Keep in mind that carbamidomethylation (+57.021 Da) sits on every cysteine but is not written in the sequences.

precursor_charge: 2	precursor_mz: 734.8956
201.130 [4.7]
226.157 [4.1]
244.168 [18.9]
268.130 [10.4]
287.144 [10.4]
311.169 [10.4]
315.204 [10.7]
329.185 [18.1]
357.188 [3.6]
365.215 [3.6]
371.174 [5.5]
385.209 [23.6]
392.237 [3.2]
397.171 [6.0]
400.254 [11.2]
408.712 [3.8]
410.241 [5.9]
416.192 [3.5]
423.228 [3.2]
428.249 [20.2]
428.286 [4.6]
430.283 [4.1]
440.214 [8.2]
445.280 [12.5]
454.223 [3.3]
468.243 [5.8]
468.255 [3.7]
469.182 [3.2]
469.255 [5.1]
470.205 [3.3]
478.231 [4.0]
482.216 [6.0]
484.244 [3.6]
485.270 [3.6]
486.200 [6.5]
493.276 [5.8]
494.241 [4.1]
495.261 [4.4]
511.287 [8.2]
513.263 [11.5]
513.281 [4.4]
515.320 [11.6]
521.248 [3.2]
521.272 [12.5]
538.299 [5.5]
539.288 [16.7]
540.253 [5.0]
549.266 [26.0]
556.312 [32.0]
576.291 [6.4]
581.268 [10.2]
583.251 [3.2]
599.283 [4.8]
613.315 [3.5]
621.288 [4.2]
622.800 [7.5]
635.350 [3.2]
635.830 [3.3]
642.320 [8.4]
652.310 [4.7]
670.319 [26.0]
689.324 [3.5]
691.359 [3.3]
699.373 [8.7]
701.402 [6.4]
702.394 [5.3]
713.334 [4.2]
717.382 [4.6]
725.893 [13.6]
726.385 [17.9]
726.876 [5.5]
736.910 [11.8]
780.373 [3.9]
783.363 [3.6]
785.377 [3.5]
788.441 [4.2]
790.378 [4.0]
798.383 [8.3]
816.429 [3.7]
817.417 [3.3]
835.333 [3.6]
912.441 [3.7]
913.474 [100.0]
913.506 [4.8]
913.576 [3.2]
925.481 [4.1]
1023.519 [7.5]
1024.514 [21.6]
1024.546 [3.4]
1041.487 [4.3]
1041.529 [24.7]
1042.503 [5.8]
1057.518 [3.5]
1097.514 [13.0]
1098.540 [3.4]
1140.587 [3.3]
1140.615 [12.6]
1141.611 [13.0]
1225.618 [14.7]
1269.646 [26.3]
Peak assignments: {"244.168": "y_2 +PK", "315.204": "y_3 +A", "428.286": "y_4 +L", "515.320": "y_5 +S", "701.402": "y_6 +W", "816.429": "y_7 +D", "408.712": "y_7++", "913.474": "y_8 +P", "1041.529": "y_9 +Q", "521.272": "y_9++", "1140.615": "y_10 +V", "1269.646": "y_11 +E", "699.373": "y_12++ +K", "329.185": "b_3 +AKE", "428.249": "b_4 +V", "556.312": "b_5 +Q", "1041.487": "b_9", "521.248": "b_9++", "1225.618": "b_11 +LA", "613.315": "b_11++", "226.157": "y_2-H2O", "1023.519": "y_9-H2O", "1024.514": "y_9-NH3", "311.169": "b_3-H2O", "410.241": "b_4-H2O", "538.299": "b_5-H2O", "539.288": "b_5-NH3", "635.350": "b_6-H2O", "400.254": "a_4", "725.893": "prec-H2O++", "726.385": "prec-NH3++", "440.214": "VQPD internal", "485.270": "KEVQ internal", "486.200": "PDWS internal", "599.283": "PDWSL internal", "670.319": "PDWSLA internal", "1141.611": "y_10 isotope"}
Plausible peptides:
1) AKEVQPDWSLAPK | confident
Mass error: +3.0 ppm | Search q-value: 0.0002 | Precursor neutral mass: 1467.777 Da

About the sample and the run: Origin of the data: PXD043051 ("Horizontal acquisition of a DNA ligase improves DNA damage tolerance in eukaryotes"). Sample organism: Adineta vaga. Digest: trypsin. Spectra from timsTOF Pro.